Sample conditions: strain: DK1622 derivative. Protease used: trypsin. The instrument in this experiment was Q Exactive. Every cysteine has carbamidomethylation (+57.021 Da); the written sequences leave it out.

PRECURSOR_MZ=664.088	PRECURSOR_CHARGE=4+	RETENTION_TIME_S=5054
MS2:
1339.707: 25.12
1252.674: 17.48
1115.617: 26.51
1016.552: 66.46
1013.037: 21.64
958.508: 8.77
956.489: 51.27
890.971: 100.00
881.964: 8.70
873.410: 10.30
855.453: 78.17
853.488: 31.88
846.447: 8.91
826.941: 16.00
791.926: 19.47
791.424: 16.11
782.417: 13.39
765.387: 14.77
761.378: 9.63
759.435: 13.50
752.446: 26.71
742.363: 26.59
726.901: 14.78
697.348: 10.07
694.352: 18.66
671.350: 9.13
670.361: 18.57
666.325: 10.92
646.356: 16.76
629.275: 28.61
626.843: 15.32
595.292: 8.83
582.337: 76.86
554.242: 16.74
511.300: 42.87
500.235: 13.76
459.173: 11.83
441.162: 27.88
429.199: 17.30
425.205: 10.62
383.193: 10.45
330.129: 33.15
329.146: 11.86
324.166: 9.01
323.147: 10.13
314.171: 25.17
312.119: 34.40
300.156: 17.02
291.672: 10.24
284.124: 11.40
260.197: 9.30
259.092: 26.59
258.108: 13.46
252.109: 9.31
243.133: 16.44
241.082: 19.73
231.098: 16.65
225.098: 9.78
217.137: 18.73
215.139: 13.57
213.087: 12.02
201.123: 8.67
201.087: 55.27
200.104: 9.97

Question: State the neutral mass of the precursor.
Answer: 2652.323 Da, i.e. (m/z − 1.00728) × 4.

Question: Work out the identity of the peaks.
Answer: y2 +IK 260.197 | y5 +GGH 511.300 | y6 +A 582.337 | y6++ 291.672 | y8 +GI 752.446 | y9 +T 853.488 | y10 +Y 1016.552 | y11 +V 1115.617 | y12 +H 1252.674 | y12++ 626.843 | y13 +S 1339.707 | y13++ 670.361 | y14++ +I 726.901 | y15++ +E 791.424 | y16++ +A 826.941 | y17++ +G 855.453 | y18++ +A 890.971 | y19++ +M 956.489 | y20++ +L 1013.037 | b3 +AVE 300.156 | b4 +E 429.199 | b5 +A 500.235 | b6 +E 629.275 | b7 +L 742.363 | b8 +M 873.410 | y15-H2O++ 782.417 | y17-H2O++ 846.447 | y18-H2O++ 881.964 | internal AGA 200.104 | internal EA 201.087 | internal IS 201.123 | internal EL-CO 215.139 | internal SH 225.098 | internal EE-CO 231.098 | internal EE-H2O 241.082 | internal EL 243.133 | internal GGH 252.109 | internal GAE 258.108 | internal EE 259.092 | internal EEA-H2O 312.119 | internal AEL 314.171 | internal AGGH 323.147 | internal SHV 324.166 | internal AGAE 329.146 | internal EEA 330.129 | internal EEAE 459.173 | y15++ M+1 791.926

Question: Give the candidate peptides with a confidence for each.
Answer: AVEEAELMAGAEISHVYTGIAGGHIK
Reliability: confident

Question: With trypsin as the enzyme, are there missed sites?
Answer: Zero.